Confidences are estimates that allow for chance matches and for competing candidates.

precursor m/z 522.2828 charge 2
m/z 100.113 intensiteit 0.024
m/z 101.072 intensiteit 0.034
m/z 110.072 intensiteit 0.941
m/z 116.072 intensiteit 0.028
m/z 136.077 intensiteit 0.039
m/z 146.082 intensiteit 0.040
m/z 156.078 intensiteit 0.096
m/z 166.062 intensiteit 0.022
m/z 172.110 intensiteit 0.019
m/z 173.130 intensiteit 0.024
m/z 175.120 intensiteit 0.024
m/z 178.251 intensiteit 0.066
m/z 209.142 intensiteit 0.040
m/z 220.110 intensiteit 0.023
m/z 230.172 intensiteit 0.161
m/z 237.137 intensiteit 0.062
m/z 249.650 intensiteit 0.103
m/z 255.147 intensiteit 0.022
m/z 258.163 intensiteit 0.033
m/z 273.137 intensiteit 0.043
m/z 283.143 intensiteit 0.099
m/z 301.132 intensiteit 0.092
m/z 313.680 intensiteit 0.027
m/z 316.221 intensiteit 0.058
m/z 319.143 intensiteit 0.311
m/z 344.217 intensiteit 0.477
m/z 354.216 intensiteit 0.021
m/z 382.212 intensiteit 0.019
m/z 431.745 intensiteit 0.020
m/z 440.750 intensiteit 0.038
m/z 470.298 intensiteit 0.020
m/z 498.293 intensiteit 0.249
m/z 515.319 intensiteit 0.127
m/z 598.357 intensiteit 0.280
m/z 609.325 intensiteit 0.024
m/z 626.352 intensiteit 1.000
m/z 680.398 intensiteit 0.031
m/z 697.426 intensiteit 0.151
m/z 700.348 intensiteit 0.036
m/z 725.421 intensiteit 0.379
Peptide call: [+229.1629]-NPGQVHY (highly likely, 95%)
PTMs: a TMT 6/10/11-plex tag on the N-terminus
Molecular formula: C44[13C]4H71N12[15N]O13
Precursor mass error: +10.7 ppm
Matched intensity: 85%
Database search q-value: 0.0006
Matched peaks: imm. Q = 101.072 | imm. H = 110.072 | imm. Y = 136.077 | internal-VH-28 = 209.142 | cleaved tag = 230.172 | internal-VH = 237.137 | internal-PGQ = 283.143 | y2-18 = 301.132 | a1 = 316.221 | y2 = 319.143 | b1 = 344.217 | internal-PGQV = 382.212 | b6^2 = 431.745 | a3 = 470.298 | b3 = 498.293 | a4 = 598.357 | b4-17 = 609.325 | b4 = 626.352 | a5 = 697.426 | y6 = 700.348 | b5 = 725.421

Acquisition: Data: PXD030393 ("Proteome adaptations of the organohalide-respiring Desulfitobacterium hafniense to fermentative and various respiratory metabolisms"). Material from Desulfitobacterium hafniense DCB-2 was analysed. Experimental condition: strain: DCB-2; material: cells; extract: OFF-Gel peptide fraction; fraction: 10. Digestion protease: trypsin. Mass spectrometer Orbitrap Fusion Lumos, fragmentation HCD.